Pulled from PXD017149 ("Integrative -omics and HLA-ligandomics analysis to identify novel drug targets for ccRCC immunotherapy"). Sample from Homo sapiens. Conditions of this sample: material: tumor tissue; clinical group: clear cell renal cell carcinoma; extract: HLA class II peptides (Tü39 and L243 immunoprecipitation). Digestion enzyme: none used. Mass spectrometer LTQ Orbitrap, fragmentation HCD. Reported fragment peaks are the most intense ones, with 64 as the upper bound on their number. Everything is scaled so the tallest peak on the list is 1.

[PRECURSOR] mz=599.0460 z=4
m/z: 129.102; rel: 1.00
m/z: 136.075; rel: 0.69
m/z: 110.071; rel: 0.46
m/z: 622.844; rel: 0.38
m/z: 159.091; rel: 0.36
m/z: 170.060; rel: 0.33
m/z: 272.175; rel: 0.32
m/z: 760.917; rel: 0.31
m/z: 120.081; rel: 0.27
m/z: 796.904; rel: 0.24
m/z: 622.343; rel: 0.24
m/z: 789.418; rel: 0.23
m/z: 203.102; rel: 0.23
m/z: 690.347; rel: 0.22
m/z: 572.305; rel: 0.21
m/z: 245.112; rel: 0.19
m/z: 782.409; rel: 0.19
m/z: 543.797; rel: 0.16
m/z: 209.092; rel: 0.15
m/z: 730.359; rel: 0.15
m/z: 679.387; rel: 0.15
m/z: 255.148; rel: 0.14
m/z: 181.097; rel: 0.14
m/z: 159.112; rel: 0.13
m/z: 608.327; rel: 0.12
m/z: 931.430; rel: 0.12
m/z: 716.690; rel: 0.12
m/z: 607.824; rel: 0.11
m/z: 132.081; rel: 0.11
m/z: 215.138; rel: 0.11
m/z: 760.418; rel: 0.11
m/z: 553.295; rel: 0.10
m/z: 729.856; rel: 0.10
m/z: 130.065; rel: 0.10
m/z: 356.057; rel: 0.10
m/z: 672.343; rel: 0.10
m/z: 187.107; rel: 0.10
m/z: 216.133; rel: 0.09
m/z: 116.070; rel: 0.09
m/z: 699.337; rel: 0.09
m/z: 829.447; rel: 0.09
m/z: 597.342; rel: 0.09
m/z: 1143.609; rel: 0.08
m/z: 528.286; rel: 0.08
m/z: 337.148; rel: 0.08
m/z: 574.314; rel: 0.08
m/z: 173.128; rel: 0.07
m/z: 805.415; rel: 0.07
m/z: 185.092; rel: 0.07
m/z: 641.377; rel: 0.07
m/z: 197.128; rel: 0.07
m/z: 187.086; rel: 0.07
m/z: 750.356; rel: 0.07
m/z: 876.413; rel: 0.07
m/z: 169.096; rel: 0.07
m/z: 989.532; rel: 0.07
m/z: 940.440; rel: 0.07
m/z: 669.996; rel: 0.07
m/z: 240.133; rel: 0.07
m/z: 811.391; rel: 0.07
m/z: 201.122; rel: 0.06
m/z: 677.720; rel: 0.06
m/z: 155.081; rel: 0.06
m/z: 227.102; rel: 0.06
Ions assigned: {"imm(H)": 110.07, "imm(F)": 120.08, "imm(Y)": 136.08, "imm(W)": 159.09, "a2+": 272.18, "y9++": 543.80, "y4+": 553.30, "y10++": 572.31, "y11++": 607.82, "y11++ isotope": 608.33, "y12++": 672.34, "y5+": 690.35, "y13++": 729.86, "y13++ isotope": 730.36, "y6+": 789.42, "y14++": 811.39, "y16-NH3++": 931.43, "y8+": 989.53, "y10+": 1143.61}
Ranking: {"WISKQEYDEAGPSIVHRKCF": 0.99}
Calculated monoisotopic mass: 2392.1634 Da; Mass error: -3.5 ppm; Explained intensity: 38%; Bonds covered: 10 of 19; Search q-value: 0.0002; Observed mass: 2392.155 Da